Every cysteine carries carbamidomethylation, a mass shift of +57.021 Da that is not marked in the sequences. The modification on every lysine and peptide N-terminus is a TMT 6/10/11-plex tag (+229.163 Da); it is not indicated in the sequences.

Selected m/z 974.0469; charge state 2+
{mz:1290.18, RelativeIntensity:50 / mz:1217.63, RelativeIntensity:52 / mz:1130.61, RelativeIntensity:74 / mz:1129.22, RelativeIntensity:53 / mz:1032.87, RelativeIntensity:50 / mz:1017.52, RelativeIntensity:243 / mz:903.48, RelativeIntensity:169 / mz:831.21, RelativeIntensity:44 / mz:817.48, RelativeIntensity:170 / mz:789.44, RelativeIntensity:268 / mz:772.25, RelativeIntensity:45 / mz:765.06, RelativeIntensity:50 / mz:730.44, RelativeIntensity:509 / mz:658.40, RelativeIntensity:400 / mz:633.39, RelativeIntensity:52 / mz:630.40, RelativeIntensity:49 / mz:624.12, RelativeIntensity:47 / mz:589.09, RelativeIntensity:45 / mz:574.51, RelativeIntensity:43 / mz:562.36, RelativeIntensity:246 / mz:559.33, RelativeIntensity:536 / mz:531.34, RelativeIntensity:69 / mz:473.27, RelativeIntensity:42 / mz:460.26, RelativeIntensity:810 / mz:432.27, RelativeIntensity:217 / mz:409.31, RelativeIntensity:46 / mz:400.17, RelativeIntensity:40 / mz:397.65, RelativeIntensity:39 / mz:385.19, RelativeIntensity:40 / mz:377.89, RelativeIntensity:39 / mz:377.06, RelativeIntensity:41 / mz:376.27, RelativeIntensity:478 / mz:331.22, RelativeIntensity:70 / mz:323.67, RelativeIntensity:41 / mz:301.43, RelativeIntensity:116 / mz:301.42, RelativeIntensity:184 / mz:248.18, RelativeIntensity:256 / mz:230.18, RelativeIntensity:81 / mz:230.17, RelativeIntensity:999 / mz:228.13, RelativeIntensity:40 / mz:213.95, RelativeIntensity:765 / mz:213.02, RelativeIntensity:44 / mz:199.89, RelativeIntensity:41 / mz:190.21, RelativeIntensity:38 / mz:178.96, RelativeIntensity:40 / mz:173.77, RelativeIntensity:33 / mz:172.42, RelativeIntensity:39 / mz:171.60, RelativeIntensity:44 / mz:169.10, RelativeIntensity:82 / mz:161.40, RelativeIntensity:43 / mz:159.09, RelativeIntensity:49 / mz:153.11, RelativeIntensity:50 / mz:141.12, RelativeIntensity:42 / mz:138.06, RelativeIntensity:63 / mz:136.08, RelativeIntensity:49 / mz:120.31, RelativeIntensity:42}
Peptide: TEVVMNNLSPAWK
Conf.: 0.99
Mods: only the fixed ones; Elemental formula: C82[13C]8H145N19[15N]2O24S; Monoisotopic mass: 1946.0701 Da; Precursor error: +4.7 ppm; Protein match: Copine-4 (Cpne4, Q8BLR2); Observed mass: 1946.079 Da; Stretches of unproven order: none
Ions assigned: {"376.27": "y1", "562.36": "y2", "633.39": "y3", "730.44": "y4", "817.48": "y5", "331.22": "b1", "460.26": "b2", "559.33": "b3", "658.40": "b4", "789.44": "b5", "903.48": "b6", "1017.52": "b7", "1130.61": "b8", "1217.63": "b9", "432.27": "a2", "531.34": "a3", "630.40": "a4", "169.10": "internal PA", "228.13": "internal NL", "159.09": "imm W", "230.17": "tag ion"}

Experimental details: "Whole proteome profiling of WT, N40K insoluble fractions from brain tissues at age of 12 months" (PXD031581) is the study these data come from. Material from Mus musculus was analysed. Experimental condition: run type: fraction series; material: hippocampus; time: 12 months of age; extract: RIPA-insoluble fraction (8 M urea, 2% SDS); tmt mix: wild type and N40K transgenic; fraction: 25. Protein cleavage by trypsin. The mass spectrometer used was Q Exactive HF, with HCD as the fragmentation method.